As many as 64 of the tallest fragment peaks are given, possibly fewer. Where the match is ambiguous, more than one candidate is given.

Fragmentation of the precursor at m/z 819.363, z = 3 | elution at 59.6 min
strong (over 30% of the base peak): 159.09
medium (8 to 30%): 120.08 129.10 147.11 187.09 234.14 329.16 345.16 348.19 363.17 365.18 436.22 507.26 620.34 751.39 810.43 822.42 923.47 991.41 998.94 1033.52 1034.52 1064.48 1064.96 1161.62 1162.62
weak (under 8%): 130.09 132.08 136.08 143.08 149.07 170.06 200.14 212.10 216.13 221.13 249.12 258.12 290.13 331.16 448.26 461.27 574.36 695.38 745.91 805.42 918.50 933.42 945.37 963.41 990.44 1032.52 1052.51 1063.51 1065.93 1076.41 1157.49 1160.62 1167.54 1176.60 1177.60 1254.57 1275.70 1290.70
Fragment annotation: 147.11 y1+ +K; 234.14 y2+ +S; 365.18 y3+ +M; 436.22 y4+ +A; 507.26 y5+ +A; 620.34 y6+ +L; 751.39 y7+ +M; 822.42 y8+ +A; 923.47 y9+ +T; 1052.51 y10+ +E; 1167.54 y11+ +D; 1254.57 y12+ +S; 933.42 y17++; 998.94 y18++ +M; 143.08 b2+ +AA; 329.16 b3+ +W; 991.41 b8+; 129.10 y1-H2O+; 130.09 y1-NH3+; 216.13 y2-H2O+; 963.41 a8+; 212.10 internal PN; 258.12 internal AW; 159.09 Imm-W
Putative IDs:
1. AAWMMDREPNSDETAMLAAMSK	99%
PTMs: none
Elemental formula: C101H162N28O35S4
Calculated mass: 2455.0640 Da
Matched intensity: 54%
Neutral mass: 2455.067 Da
Stretches of unproven order: D6-E8, P9-N10

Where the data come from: Recorded for this sample: organism: Metallosphaera javensis and Candidatus Micrarchaeota ARM-1; material: whole cells; treatment: co-culture with symbiont ARM-1. The protease here was trypsin. Measured on Orbitrap Exploris 480 (HCD).